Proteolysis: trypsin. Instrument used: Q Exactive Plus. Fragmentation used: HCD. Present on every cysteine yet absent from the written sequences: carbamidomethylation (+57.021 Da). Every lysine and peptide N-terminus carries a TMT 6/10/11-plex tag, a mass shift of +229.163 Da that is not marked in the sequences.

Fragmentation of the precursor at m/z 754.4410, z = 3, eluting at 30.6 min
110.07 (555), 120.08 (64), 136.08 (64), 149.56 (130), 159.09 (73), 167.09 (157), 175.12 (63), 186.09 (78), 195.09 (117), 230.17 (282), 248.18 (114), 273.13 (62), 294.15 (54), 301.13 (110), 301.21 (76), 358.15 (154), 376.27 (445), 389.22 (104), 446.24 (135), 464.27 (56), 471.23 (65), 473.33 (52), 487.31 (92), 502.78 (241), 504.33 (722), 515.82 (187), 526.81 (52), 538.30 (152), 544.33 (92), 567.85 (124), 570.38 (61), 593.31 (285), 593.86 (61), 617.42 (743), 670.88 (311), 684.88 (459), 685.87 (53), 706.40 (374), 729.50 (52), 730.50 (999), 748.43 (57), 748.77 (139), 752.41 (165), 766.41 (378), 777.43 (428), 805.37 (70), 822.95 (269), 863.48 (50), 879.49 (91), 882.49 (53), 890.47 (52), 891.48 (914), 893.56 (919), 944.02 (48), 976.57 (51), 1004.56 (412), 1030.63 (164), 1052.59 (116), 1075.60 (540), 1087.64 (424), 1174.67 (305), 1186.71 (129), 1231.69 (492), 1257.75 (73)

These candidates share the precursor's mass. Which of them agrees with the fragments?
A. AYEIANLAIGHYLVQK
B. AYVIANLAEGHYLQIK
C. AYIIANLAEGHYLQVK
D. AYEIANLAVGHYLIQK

Choice D (AYEIANLAVGHYLIQK). Matched b and y ion counts: 14 for A, 15 for B, 3 for C and 26 for D.

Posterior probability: 0.99
Annotation:
  110.07 Imm-H
  136.08 Imm-Y
  167.09 GH-CO internal
  186.09 AN internal
  195.09 GH internal
  230.17 cleaved tag
  273.13 HY-CO internal
  294.15 VGH internal
  301.13 HY internal
  301.21 b1
  358.15 GHY internal
  376.27 y1
  464.27 b2
  471.23 GHYL internal
  487.31 y2-NH3
  504.33 y2
  515.82 y6++
  544.33 y7++
  593.31 b3
  593.86 y8++
  617.42 y3
  684.88 b11++
  706.40 b4
  730.50 y4
  748.43 prec-H2O+++
  748.77 prec-NH3+++
  766.41 b12++
  777.43 b5
  822.95 b13++
  863.48 a6
  879.49 b14++
  891.48 b6
  893.56 y5
  976.57 a7
  1004.56 b7
  1030.63 y6
  1075.60 b8
  1087.64 y7
  1174.67 b9
  1186.71 y8
  1231.69 b10
  1257.75 y9